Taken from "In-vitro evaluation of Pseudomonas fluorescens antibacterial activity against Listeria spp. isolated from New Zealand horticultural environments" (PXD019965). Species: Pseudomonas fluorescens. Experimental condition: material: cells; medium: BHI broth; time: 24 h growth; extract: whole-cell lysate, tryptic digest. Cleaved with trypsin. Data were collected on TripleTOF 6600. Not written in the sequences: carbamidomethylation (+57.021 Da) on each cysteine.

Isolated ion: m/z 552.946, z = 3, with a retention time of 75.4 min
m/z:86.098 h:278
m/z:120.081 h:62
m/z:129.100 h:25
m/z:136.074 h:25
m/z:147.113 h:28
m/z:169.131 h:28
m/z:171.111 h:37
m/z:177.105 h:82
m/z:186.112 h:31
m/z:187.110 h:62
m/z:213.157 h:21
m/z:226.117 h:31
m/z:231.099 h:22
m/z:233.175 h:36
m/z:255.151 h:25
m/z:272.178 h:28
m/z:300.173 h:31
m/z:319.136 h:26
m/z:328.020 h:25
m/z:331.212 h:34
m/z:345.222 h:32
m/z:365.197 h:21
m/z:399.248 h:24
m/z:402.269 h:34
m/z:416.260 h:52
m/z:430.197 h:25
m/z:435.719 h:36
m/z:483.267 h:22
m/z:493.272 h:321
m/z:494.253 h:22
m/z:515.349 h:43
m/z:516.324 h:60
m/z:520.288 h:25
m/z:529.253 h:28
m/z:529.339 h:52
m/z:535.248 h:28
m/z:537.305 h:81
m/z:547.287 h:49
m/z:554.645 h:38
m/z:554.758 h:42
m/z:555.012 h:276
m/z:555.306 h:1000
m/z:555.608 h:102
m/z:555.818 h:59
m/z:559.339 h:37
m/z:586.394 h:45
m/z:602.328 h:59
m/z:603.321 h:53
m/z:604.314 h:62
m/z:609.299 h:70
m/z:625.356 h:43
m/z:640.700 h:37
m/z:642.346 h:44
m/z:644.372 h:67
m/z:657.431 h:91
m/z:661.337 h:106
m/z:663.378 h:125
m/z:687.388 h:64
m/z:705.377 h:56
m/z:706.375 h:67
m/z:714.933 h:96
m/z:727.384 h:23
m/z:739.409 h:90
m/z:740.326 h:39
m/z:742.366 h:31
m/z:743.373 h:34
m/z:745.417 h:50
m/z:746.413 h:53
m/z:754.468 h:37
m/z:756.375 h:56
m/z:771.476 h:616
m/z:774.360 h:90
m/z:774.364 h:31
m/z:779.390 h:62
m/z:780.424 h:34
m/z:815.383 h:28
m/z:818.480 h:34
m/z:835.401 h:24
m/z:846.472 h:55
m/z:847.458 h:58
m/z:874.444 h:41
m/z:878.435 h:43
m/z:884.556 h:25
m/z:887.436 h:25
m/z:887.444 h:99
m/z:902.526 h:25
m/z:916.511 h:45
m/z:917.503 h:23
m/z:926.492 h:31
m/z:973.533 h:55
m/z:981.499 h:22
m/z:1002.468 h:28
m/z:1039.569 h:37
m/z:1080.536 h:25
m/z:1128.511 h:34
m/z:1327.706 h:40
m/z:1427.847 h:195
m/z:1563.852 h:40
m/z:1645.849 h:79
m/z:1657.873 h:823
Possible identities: {"ADGGYLYATTDLAAVR": 0.90}
Chemical formula: C73H113N19O25 | Monoisotopic mass: 1655.8155 Da | Matched intensity: 9% | Backbone bonds with an ion: 7 of 15 | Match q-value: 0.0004 | Species: Pseudomonas fluorescens
Peaks accounted for:
mz,ion
86.098,immonium L/I
136.074,immonium Y
345.222,y3+
416.260,y4+
529.339,y5+
644.372,y6+
740.326,b7+
745.417,y7+
846.472,y8+
917.503,y9+